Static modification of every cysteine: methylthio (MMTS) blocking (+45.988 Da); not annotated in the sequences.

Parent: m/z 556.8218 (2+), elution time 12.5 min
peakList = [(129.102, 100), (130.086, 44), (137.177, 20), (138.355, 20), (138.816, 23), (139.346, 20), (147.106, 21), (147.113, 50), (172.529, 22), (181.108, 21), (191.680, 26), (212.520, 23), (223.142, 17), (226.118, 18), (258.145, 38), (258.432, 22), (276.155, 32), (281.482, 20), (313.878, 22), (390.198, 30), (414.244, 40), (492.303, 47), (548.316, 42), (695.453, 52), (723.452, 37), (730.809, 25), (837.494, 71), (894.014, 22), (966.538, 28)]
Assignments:
- y1, 147.113
- y2, 276.155
- y3, 390.198
- y8(2+), 492.303
- b2, 258.145
- b3, 414.244
- b6, 723.452
- b7, 837.494
- b8, 966.538
- y1-H2O, 129.102
- y1-NH3, 130.086
- a6, 695.453
- parent-NH3(2+), 548.316
Matches:
#1 EKRPLVNEK (confidence 99%)
Chemical formula: C48H85N15O15
Calculated mass: 1111.6350 Da
Error: -5.3 ppm
Share of listed intensity explained: 64%
Cleavages seen: 6 of 8
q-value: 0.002

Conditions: Sample origin: Marchantia polymorpha. Digestion of the proteins employed trypsin. Precursors were fragmented using HCD; instrument: Orbitrap Exploris 480.